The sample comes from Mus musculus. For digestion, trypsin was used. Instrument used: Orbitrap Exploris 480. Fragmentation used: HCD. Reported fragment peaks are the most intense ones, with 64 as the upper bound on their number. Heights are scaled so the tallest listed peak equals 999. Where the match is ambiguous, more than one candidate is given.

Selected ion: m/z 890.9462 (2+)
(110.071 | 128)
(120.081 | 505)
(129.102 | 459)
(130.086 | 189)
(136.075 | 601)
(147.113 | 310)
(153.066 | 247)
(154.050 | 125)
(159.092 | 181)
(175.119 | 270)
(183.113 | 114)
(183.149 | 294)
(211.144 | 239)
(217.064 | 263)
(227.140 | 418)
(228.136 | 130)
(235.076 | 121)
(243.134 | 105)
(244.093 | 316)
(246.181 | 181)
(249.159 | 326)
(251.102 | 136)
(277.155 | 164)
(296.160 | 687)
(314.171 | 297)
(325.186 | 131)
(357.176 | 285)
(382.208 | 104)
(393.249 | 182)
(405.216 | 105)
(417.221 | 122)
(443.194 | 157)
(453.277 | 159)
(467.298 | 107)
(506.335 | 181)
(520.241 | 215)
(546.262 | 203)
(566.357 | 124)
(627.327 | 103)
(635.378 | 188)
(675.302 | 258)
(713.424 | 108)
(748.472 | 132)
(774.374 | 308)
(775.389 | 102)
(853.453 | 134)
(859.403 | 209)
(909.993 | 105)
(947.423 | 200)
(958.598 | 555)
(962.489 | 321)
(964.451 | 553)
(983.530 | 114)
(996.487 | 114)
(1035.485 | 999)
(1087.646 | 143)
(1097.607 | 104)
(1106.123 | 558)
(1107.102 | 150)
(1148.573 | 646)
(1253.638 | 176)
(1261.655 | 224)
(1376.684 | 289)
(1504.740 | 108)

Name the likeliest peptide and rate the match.
YLQDLLAW(kyn)VEENQR
Match probability: 90%

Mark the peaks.
175.119 → y1
417.221 → y3
546.262 → y4
675.302 → y5
774.374 → y6
964.451 → y7
1035.485 → y8
1148.573 → y9
1261.655 → y10
1376.684 → y11
1504.740 → y12
277.155 → b2
405.216 → b3
520.241 → b4
947.423 → y7-NH3
249.159 → a2
357.176 → int LQD
136.075 → Y immonium
159.092 → W immonium

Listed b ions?
b2, b3 and b4.

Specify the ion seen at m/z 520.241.
m/z 520.241 corresponds to b4, i.e. the first 4 residues (YLQD), charge 1+.

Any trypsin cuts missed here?
There are none.